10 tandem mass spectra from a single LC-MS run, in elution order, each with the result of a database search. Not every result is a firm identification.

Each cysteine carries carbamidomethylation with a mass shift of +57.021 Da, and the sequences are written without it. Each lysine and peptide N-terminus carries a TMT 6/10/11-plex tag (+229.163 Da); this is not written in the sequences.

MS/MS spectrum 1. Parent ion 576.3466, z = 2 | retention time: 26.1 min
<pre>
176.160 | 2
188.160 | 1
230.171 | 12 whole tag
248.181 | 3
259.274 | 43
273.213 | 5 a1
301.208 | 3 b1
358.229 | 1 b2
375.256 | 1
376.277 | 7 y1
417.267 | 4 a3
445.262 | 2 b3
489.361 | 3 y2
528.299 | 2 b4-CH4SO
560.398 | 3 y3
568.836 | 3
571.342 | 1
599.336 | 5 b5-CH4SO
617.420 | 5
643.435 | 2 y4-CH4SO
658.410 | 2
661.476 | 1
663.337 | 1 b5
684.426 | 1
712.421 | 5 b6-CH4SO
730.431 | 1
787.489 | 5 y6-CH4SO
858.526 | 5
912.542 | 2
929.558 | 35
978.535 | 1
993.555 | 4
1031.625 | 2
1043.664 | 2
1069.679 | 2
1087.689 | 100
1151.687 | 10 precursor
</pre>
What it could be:
* AGSM[Oxidation]AIK	probable, 90%
Stretches of unproven order: none

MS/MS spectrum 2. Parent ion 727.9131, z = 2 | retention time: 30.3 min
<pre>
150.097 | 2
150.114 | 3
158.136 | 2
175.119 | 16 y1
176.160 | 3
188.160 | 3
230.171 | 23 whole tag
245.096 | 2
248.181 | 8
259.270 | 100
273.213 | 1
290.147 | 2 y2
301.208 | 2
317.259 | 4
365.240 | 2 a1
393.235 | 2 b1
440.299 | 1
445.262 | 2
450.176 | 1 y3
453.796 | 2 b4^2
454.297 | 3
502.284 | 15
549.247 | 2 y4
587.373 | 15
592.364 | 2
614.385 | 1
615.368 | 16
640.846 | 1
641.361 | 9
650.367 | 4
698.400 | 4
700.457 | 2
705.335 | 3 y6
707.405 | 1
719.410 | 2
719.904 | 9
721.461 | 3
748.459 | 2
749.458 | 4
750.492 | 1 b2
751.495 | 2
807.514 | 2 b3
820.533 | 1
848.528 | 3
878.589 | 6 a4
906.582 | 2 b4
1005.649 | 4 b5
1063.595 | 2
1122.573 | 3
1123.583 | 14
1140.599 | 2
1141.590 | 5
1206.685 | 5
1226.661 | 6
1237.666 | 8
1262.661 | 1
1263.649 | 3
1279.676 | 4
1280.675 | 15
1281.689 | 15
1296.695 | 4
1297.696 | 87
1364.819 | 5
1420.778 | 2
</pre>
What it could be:
* YKGVVCDR	probable, 90%
Stretches of unproven order: none

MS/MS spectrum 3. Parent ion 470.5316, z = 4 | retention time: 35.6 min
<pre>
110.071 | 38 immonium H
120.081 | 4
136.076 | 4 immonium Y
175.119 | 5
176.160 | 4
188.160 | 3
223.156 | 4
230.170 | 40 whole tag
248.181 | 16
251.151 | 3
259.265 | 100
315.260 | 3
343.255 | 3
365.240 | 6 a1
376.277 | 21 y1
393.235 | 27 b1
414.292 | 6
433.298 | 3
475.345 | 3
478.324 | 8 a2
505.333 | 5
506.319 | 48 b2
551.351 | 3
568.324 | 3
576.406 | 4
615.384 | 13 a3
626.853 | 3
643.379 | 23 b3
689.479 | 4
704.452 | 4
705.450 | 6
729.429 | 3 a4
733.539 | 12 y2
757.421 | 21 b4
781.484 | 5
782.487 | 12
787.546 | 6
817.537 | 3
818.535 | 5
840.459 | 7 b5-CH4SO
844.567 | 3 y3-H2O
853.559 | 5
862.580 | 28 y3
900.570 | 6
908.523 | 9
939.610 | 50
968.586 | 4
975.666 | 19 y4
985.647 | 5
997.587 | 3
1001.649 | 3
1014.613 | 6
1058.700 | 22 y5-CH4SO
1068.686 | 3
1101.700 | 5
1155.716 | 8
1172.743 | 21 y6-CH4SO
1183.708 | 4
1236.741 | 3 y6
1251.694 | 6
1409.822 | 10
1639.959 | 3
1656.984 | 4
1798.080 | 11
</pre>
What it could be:
* YLHNM[Oxidation]IEKK	secure, 99%
Stretches of unproven order: none

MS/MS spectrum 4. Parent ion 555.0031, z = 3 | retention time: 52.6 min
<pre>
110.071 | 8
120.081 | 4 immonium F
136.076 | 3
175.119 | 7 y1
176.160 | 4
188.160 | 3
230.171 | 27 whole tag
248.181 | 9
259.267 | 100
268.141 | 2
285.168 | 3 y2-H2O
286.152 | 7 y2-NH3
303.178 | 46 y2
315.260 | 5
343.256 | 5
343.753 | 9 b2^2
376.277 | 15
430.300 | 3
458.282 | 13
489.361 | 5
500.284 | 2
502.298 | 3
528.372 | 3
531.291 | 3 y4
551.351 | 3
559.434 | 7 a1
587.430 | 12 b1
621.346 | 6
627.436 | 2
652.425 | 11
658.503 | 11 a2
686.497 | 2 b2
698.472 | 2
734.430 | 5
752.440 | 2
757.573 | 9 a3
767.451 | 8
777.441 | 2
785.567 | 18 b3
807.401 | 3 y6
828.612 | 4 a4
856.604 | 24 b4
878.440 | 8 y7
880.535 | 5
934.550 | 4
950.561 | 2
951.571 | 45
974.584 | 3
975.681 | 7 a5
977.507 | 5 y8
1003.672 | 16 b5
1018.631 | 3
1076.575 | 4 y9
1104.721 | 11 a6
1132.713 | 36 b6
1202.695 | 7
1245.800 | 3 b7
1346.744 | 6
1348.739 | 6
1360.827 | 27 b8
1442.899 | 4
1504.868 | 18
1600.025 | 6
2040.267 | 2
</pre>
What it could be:
* KVVAFEIDQR	secure, 99%
Stretches of unproven order: none

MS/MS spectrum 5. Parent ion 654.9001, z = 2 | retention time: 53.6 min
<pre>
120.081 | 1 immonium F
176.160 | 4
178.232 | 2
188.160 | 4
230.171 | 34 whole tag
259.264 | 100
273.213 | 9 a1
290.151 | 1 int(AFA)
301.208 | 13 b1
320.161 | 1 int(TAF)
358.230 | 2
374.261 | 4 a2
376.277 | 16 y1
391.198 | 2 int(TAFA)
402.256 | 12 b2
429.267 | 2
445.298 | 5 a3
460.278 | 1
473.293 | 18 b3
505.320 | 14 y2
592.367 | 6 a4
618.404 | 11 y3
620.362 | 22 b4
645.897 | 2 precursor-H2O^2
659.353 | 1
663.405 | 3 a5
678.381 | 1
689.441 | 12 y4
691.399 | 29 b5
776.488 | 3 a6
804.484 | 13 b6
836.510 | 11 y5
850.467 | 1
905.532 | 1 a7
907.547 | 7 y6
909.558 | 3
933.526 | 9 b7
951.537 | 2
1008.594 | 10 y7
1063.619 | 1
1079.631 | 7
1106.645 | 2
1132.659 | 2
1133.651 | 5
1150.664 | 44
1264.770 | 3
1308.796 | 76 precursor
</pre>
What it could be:
* ATAFAIEK	secure, 99%
Stretches of unproven order: none

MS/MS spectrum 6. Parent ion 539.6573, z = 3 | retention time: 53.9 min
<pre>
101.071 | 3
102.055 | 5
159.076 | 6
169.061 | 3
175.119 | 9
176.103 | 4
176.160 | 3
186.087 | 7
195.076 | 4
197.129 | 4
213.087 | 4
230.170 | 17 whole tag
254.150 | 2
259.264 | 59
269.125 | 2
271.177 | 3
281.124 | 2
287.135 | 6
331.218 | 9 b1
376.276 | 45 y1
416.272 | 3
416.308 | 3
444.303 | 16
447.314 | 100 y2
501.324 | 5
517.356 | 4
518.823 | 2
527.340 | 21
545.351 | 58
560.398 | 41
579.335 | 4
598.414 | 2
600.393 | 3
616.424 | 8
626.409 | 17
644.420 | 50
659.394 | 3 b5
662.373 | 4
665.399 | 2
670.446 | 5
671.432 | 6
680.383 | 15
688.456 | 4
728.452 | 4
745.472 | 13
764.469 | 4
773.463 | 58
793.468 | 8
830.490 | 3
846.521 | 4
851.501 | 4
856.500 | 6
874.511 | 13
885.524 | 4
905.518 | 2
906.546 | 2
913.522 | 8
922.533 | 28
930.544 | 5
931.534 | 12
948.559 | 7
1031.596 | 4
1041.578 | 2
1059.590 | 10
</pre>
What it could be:
* TASGIVLPDSAK	uncertain, 45%

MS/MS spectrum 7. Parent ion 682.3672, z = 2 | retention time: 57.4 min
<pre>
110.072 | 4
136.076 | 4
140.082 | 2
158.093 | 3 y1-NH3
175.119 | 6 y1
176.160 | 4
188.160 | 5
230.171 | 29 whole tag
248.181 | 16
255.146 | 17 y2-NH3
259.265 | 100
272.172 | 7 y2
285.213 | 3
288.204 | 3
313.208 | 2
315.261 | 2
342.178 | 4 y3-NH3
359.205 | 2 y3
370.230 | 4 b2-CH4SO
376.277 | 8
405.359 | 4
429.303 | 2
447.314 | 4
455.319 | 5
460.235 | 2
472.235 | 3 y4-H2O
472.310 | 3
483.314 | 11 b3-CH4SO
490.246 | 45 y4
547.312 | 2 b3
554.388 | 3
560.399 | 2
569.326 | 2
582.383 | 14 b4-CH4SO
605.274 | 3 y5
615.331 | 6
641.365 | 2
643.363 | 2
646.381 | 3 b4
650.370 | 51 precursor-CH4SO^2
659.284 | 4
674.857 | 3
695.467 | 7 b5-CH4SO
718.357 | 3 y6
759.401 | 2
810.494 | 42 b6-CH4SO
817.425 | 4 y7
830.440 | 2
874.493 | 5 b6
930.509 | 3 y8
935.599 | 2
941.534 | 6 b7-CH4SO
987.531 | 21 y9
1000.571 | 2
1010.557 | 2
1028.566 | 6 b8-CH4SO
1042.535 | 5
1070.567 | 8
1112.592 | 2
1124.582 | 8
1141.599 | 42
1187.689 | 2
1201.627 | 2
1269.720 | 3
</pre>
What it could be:
* M[Oxidation]GLVLDMSPR	secure, 99%
Stretches of unproven order: none

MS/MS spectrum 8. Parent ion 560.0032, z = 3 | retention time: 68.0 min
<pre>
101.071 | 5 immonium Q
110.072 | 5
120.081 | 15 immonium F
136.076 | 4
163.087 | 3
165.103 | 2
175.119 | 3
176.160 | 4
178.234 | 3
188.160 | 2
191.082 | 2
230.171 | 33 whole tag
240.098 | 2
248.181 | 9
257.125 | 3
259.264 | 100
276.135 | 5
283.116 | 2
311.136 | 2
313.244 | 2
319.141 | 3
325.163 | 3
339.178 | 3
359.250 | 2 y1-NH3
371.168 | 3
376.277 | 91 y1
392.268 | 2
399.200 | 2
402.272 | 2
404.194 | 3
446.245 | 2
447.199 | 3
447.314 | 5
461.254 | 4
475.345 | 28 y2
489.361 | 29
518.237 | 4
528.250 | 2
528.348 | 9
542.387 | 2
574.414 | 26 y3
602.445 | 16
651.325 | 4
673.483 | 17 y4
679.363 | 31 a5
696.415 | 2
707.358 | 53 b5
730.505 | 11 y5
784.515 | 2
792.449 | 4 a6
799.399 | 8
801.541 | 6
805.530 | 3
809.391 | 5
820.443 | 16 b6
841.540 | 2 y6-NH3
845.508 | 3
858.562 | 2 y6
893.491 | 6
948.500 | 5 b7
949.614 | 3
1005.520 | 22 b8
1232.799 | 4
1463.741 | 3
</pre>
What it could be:
* DGTGFIQGVVVK	secure, 99%
Stretches of unproven order: D1-F5

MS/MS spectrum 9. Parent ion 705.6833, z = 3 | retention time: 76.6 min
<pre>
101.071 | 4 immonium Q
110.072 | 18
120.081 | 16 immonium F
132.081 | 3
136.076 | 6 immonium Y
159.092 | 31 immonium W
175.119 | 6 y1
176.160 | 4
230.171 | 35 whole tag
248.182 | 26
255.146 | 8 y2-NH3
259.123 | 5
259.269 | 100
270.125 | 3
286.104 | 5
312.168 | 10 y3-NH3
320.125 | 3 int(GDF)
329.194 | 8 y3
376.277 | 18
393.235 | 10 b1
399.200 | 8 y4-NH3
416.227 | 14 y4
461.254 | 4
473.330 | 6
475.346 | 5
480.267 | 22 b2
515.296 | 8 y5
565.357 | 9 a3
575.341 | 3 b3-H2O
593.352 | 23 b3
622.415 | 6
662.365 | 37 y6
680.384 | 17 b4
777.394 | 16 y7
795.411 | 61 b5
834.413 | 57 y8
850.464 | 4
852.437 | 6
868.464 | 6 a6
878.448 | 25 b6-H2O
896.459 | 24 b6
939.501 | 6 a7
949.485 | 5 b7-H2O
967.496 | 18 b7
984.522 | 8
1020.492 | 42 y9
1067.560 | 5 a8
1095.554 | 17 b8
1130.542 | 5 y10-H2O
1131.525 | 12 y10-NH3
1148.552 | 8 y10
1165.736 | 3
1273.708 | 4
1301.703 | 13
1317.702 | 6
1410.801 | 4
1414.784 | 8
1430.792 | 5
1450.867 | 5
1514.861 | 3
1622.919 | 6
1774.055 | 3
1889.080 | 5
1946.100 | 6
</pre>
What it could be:
* YSISDTAQWGDFVSGPR	secure, 99%
Stretches of unproven order: G15-P16

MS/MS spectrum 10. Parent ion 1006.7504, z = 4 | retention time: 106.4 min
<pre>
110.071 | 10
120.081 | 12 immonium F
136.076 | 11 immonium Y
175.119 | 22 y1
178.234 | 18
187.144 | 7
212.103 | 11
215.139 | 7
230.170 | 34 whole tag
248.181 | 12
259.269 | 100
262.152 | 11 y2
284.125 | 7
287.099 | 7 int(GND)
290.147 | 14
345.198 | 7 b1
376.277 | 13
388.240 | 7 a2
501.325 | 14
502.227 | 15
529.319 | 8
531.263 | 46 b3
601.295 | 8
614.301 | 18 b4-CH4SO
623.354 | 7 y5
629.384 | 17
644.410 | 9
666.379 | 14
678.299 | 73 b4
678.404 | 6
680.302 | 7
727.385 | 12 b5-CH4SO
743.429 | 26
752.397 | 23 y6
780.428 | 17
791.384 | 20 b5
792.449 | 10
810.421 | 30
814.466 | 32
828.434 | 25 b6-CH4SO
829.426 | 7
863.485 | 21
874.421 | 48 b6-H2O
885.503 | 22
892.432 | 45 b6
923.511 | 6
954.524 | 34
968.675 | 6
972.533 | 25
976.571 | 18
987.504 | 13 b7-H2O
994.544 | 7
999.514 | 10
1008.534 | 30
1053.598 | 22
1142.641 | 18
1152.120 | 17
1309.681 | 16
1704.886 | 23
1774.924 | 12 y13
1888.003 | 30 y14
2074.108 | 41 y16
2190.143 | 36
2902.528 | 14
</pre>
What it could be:
* DADM[Oxidation]ITITGCGNDLIDSVLAYQTSKDETIFSR	probable, 90%
Stretches of unproven order: A2-D3, I7-D16, S17-V18, A20-D26, T28-F30

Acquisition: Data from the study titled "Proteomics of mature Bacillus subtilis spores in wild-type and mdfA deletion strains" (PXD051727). Biological source: Bacillus subtilis PY79. Experimental condition: strain: PY79; material: mature spores; extract: high pH reversed-phase peptide fraction; fraction: 5. Digestion: trypsin. The data come from Orbitrap Fusion.